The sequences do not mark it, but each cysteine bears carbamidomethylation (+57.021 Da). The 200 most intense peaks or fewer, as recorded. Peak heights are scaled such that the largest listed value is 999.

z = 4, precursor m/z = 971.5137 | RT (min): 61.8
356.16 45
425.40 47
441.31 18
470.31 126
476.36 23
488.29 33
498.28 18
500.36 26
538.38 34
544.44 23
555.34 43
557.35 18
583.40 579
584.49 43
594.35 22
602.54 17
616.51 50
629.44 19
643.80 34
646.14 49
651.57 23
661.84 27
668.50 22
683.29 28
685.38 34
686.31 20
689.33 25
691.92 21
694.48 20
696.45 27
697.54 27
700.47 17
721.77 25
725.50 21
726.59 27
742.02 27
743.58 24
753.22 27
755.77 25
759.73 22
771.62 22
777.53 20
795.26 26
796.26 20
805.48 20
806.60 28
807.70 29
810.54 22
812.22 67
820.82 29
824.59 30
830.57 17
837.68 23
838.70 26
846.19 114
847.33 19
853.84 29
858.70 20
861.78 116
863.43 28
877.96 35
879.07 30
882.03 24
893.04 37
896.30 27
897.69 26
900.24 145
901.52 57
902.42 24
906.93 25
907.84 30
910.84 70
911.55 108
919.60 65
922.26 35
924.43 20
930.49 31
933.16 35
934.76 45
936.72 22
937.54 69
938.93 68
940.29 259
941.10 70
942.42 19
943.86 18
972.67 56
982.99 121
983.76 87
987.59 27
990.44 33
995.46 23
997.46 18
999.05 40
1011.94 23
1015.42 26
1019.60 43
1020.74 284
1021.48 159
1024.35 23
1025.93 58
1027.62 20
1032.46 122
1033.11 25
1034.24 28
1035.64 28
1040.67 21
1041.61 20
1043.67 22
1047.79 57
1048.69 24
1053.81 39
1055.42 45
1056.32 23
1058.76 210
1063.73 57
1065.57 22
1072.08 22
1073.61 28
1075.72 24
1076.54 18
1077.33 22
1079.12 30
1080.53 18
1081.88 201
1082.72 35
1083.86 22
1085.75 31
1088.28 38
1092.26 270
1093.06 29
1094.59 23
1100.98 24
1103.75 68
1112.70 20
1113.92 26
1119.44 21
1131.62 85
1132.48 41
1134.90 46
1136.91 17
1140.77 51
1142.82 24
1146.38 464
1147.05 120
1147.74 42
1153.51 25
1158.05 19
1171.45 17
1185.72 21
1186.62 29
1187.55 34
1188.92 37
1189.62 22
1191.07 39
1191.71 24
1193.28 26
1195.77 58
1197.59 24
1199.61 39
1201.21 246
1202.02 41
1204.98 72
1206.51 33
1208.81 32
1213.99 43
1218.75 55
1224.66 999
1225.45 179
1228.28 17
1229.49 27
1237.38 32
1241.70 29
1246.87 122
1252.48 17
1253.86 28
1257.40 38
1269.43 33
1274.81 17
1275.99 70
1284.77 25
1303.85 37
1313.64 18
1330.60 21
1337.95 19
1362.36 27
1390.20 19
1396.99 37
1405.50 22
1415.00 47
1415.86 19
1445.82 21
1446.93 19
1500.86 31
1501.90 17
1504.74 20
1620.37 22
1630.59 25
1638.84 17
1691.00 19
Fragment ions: b7 (824.59), y15(2+) (846.19), b16(2+) or y8 (861.78), y26(3+) (940.29), y28(3+) (982.99), y29(3+) (1020.74), y19(2+) (1032.46), b10 (1065.57), y20(2+) (1081.88), y31(3+) (1092.26), y32(3+) (1146.38), y34(3+) (1224.66)
Potential peptides:
1. LVAYYTLIGASGQREVVADSVWVDVKDSCVGSLVVK	0.90
Formula: C174H280N44O54S; Matched intensity: 29%; Taxon: Homo sapiens

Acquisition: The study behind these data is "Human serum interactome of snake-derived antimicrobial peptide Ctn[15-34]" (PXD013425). organism=Homo sapiens. Digestion enzyme: trypsin. How were the spectra acquired? On LTQ Orbitrap Velos, using CID. Fragment tolerance: 0.5 m/z.